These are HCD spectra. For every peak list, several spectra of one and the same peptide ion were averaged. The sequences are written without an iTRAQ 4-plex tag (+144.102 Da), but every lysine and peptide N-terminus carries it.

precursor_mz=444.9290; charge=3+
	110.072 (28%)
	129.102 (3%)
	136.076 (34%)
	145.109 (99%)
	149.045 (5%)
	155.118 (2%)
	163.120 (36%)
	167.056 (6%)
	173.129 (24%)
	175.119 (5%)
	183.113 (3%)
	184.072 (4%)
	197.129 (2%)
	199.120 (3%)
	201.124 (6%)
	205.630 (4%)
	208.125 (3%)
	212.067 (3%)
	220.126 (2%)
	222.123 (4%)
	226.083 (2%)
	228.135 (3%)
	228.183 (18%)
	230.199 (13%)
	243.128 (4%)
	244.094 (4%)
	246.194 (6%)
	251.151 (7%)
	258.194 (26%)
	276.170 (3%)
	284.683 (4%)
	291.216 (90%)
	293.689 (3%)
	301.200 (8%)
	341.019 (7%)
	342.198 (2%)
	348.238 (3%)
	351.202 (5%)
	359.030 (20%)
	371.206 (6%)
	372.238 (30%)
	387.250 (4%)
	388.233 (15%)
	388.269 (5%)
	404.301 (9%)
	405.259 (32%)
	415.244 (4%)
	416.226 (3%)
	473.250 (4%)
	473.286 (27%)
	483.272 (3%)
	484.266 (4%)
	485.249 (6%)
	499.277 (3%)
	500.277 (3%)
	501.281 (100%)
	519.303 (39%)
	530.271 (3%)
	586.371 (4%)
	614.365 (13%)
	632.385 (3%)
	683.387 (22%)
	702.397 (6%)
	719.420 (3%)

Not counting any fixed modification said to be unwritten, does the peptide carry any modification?
None to report.

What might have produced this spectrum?
INEISINNK (0.99)

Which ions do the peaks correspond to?
145.109,tag ion
173.129,int. IS-CO
183.113,int. IS-H2O
201.124,int. IS
226.083,int. NE-H2O
228.135,int. IN
230.199,a1
244.094,int. NE
258.194,b1
291.216,y1
372.238,b2
387.250,y2-H2O
388.233,y2-NH3
405.259,y2
473.286,a3
483.272,b3-H2O
501.281,b3
519.303,y3
586.371,a4
614.365,b4
632.385,y4
683.387,b5-H2O
702.397,y5-NH3
719.420,y5